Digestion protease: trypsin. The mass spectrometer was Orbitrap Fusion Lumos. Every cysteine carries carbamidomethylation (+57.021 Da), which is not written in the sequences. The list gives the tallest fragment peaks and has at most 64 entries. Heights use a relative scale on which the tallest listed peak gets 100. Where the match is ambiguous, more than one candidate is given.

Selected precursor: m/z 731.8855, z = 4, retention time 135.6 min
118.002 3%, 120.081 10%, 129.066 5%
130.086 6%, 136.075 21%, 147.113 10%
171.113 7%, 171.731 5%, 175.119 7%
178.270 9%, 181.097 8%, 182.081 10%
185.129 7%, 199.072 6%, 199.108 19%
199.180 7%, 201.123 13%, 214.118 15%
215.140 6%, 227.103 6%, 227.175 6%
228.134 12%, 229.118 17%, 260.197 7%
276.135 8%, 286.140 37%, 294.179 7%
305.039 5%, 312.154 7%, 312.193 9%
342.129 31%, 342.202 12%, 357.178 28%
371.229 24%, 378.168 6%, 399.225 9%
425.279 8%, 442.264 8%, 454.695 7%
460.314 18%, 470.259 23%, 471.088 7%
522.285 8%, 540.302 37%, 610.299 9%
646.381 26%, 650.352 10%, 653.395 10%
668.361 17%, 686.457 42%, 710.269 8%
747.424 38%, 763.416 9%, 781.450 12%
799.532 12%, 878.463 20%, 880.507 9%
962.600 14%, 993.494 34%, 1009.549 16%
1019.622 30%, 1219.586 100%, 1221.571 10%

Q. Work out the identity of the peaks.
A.
130.086 y1-NH3
147.113 y1
171.113 b2
181.097 int(PT-H2O)
185.129 int(LA)
199.108 int(PT)
199.180 int(LL-CO)
201.123 int(SL)
214.118 int(NV)
215.140 int(TL)
227.103 int(PE)
227.175 int(LL)
228.134 int(LN)
229.118 int(DL)
260.197 y2
286.140 b3
294.179 int(PTL-H2O)
312.193 int(PTL)
342.129 int(PED)
342.202 int(LLD)
357.178 int(VEQ)
371.229 a4
399.225 b4
425.279 int(PTLL)
442.264 a5
460.314 y4
470.259 b5
540.302 int(PTLLD)
610.299 y11(2+)
646.381 y6
650.352 b7-H2O
668.361 b7
747.424 y7
781.450 b8
878.463 y8
993.494 y9
1009.549 b10
1219.586 y11

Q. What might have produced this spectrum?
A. LGDLAPTLLDLLNVEQPEDMTGESLIK
Chance of being right: 99%